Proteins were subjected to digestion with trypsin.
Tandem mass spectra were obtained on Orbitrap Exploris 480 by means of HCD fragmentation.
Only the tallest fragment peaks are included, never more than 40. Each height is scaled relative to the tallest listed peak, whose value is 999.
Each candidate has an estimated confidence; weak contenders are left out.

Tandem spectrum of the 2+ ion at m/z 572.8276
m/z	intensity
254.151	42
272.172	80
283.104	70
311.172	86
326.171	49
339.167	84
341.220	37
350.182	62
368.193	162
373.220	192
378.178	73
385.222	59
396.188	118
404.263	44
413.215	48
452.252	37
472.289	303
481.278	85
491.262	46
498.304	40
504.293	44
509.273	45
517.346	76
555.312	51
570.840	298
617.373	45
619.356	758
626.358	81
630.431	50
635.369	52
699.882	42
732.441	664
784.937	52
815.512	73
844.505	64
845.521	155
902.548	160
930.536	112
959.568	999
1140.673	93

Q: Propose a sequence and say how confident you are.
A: GQGGLLFVTRP
Assignment confidence: 0.99

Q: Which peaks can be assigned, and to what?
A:
272.17 → y2
283.10 → b4-NH3
341.22 → internal GGLL
373.22 → y3
385.22 → a5
396.19 → b5-NH3
413.22 → b5
472.29 → y4
504.29 → internal FVTR
509.27 → b6-NH3
619.36 → y5
732.44 → y6
845.52 → y7
902.55 → y8
959.57 → y9

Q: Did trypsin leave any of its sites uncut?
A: None.

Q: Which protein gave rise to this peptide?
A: Acetyl-coenzyme A synthetase (acsA, Q1D984), residues 472 to 482.

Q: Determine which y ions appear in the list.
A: y2, y3, y4, y5, y6, y7, y8 and y9.